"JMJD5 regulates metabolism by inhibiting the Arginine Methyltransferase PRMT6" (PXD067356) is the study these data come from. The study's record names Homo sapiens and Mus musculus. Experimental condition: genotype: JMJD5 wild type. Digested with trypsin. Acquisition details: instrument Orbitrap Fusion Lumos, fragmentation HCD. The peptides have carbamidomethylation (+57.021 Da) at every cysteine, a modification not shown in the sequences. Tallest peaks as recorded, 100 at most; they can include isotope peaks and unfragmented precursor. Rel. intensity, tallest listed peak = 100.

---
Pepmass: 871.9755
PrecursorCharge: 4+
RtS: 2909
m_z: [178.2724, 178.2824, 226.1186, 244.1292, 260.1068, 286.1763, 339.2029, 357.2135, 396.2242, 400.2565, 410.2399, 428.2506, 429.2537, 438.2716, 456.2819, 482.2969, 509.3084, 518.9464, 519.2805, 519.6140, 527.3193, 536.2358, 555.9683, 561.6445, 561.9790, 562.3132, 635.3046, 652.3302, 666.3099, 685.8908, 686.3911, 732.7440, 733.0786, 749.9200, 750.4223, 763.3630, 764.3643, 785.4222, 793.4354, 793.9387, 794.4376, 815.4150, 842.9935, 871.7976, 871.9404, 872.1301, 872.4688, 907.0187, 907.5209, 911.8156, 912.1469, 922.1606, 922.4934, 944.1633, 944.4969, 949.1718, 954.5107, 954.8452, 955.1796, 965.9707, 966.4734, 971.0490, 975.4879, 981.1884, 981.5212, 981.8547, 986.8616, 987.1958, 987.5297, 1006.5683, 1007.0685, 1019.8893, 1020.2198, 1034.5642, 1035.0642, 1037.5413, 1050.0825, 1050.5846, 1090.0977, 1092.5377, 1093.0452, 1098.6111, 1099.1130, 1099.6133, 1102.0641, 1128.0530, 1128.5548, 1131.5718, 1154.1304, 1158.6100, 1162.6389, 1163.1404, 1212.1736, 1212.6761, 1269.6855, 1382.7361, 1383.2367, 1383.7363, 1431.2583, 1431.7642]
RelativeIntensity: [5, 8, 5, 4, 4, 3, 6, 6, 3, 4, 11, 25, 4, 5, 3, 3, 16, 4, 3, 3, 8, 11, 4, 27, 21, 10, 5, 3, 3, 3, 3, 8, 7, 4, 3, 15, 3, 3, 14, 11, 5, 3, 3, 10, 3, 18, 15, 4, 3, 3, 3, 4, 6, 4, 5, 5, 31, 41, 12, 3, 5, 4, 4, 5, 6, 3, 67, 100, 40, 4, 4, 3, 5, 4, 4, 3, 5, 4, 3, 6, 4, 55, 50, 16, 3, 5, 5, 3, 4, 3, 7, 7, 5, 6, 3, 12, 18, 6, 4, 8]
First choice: AATLAVPPPEDVQPSAQQLELLELEMRARAIK [fairly high, 90%]
Mods: none
Theoretical neutral mass: 3483.8759 Da
Mass error: -0.9 ppm
Bond coverage: 15 of 31
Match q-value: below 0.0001
Protein match: Caspase activity and apoptosis inhibitor 1 (CAAP1, Q9H8G2)
Protein positions: 318-349
Stretches of unproven order: A1-T3, P9-E10, L19-K32
What each peak is: 226.12 -> b3-H2O, 244.13 -> b3, 286.18 -> internal-ATL, 339.20 -> b4-H2O, 357.21 -> b4, 400.26 -> a5, 410.24 -> b5-H2O, 428.25 -> b5, 429.25 -> b5 M+1, 509.31 -> b6-H2O, 527.32 -> b6, 536.24 -> internal-PPPED, 635.30 -> internal-PPPEDV, 666.31 -> internal-PPEDVQ, 732.74 -> y19+++, 733.08 -> y19+++ M+1, 842.99 -> y14++, 907.02 -> y15++, 907.52 -> y15++ M+1, 922.16 -> y24+++, 922.49 -> y24+++ M+1, 954.51 -> y25+++, 954.85 -> y25+++ M+1, 955.18 -> y25+++ M+2, 971.05 -> y16++, 986.86 -> y26+++, 987.20 -> y26+++ M+1, 987.53 -> y26+++ M+2, 1006.57 -> y17++, 1007.07 -> y17++ M+1, 1019.89 -> y27+++, 1020.22 -> y27+++ M+1, 1050.08 -> y18++, 1050.58 -> y18++ M+1, 1090.10 -> y19-NH3++, 1098.61 -> y19++, 1099.11 -> y19++ M+1, 1099.61 -> y19++ M+2, 1154.13 -> y20-NH3++, 1162.64 -> y20++, 1163.14 -> y20++ M+1, 1212.17 -> y21++, 1212.68 -> y21++ M+1, 1269.69 -> y22++, 1382.74 -> y24++, 1383.24 -> y24++ M+1, 1383.74 -> y24++ M+2, 1431.26 -> y25++, 1431.76 -> y25++ M+1